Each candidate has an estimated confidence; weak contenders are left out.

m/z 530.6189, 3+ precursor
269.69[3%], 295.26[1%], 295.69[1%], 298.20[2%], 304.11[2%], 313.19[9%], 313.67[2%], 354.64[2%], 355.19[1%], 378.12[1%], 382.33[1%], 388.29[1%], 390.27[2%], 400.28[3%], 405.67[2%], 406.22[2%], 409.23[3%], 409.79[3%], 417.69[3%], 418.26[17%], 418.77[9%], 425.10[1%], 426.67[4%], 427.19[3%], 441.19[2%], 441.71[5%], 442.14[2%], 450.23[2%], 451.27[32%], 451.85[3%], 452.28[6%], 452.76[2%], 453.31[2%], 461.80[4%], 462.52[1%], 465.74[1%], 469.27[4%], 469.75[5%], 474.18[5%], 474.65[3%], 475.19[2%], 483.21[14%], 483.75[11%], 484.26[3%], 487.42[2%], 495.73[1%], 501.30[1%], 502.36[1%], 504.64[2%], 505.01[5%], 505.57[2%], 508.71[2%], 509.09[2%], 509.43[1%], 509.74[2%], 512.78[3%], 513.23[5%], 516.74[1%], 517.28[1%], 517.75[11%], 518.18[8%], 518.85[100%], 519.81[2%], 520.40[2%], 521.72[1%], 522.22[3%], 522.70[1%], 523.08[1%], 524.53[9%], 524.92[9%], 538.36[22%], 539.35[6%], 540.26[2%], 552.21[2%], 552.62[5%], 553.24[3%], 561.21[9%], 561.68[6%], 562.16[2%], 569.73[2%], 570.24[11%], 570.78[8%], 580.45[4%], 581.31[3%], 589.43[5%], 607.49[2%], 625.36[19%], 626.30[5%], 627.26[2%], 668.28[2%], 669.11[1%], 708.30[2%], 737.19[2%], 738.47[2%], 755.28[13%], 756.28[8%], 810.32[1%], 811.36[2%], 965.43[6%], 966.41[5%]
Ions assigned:
- 313.19: y3^2
- 426.67: b8^2
- 451.27: y1
- 461.80: y6^2
- 483.21: b9^2
- 517.75: b10-18^2
- 522.22: b5-18
- 524.92: prec-18^3
- 538.36: y2
- 539.35: y2 13C
- 561.21: b11-18^2
- 570.24: b11^2
- 625.36: y3
- 626.30: y3 13C
- 738.47: y4
- 755.28: b7
- 756.28: b7 13C
- 965.43: b9
Top candidate: SHISDQSPLSSK[+304.2071], secure
Modified residues: a TMTpro tag on K12; Theoretical neutral mass: 1588.8381 Da; Mass error: -2.1 ppm; Bond coverage: 6 of 11; Protein's organism: Homo sapiens; Measured neutral mass: 1588.835 Da

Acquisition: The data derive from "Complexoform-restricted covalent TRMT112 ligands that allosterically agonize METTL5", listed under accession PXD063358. The specimen is from Homo sapiens. Ramos cells treated with competitors (50 µM, 3 h) then alkyne probes (10 µM, 1 h); lysate click-conjugated to biotin-azide, streptavidin-enriched, on-bead trypsin digest, TMT labelled, fractionated; C18 nanoLC, Orbitrap MS3-based TMT quantification. Proteins were subjected to digestion with trypsin. Fragmentation was carried out by CID. Fragment m/z values are accurate only to about 0.5.